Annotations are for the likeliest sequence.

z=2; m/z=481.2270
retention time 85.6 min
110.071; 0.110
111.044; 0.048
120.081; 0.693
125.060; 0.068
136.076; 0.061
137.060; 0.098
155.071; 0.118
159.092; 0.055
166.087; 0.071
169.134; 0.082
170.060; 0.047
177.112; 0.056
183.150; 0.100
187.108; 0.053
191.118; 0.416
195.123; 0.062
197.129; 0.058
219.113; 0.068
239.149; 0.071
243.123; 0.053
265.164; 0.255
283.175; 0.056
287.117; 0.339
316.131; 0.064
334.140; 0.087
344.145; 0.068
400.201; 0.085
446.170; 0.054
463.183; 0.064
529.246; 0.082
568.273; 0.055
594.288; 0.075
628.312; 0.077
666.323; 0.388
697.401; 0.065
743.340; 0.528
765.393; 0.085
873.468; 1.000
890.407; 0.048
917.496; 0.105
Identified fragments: 120.081 (imm. F); 743.340 (y6); 191.118 (a2); 287.117 (y2); 110.071 (imm. H); 334.140 (b3); 400.201 (y3); 529.246 (y4); 628.312 (y5); 219.113 (b2); 344.145 (int(DVE)); 316.131 (b3-H2O); 890.407 (y7)
Putative peptide: AFDVEIHM
Confidence: 0.99
Share of listed intensity explained: 45%
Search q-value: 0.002
Residues whose order the peaks leave open: H7-M8

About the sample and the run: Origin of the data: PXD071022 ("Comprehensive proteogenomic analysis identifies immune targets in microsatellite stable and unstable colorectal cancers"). The sample was sourced from Homo sapiens. Sample conditions: material: primary tumor tissue (sigmoid colon); clinical group: colon adenocarcinoma; extract: HLA class I peptides (W6/32 immunoprecipitation). Which protease was used? None; the peptides were measured undigested. Analysis was carried out on Orbitrap Ascend.